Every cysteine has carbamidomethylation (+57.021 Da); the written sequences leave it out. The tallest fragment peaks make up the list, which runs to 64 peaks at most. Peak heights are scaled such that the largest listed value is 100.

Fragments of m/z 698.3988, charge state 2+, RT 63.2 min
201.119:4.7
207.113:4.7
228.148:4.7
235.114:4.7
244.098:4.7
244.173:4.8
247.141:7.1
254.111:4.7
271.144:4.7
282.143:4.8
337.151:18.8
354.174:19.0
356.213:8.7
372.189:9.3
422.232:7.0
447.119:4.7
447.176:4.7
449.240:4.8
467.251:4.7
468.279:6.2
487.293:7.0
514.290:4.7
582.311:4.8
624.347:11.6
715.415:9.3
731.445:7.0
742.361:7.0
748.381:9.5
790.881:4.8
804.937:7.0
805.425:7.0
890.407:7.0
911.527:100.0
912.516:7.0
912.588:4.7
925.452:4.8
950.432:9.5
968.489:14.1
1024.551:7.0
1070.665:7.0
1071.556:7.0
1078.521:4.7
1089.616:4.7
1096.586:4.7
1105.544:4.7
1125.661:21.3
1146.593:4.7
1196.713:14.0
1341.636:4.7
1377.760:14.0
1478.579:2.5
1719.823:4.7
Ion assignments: 487.293 [y4]; 715.415 [y6]; 911.527 [y8]; 1125.661 [y10]; 1196.713 [y11]; 271.144 [b3]; 372.189 [b4]; 254.111 [b3-NH3]; 354.174 [b4-H2O]
Match: QAATIPVLDLAQR
Confidence: confident
PTMs: none | Chemical formula: C61H106N18O19 | Calculated mass: 1394.7882 Da | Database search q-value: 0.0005 | Measured neutral mass: 1394.783 Da | Order taken from the database: Q1-A2, P6-V7, L8-D9, L10-R13

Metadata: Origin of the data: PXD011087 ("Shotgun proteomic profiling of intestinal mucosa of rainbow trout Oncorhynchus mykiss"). Sample species: Oncorhynchus mykiss. Sample conditions: material: posterior intestinal mucosa; treatment: Yersinia ruckeri biotype 1 (CSF007-82) bath exposure; time: 3 days post exposure; extract: FASP tryptic digest. Protein cleavage by trypsin. Acquired on TripleTOF 5600.